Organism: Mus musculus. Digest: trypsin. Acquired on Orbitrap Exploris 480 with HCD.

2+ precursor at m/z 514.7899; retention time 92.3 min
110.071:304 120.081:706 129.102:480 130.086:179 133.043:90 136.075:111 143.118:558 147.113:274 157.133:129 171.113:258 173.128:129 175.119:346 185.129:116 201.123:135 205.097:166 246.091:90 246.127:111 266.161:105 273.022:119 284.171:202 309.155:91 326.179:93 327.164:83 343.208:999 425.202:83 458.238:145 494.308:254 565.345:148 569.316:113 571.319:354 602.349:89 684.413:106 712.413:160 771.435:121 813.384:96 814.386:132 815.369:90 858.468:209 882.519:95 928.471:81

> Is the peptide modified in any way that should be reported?
None to report.

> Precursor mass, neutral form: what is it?
It comes to 1027.565 Da, via (m/z − 1.00728) × 2.

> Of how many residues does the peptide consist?
Its length is 10 residues.

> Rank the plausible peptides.
GLSSILDPAR, confident, 99%

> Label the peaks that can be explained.
143.118 a2 | 171.113 b2 | 173.128 internal LS-CO | 175.119 y1 | 201.123 internal LS | 326.179 y3-NH3 | 327.164 b4-H2O | 343.208 y3 | 458.238 y4 | 571.319 y5 | 771.435 y7 | 858.468 y8

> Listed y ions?
y1, y3, y4, y5, y7 and y8.

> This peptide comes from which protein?
Rho guanine nucleotide exchange factor 1 (Arhgef1, Q61210), residues 262 to 271.

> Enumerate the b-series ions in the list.
b2.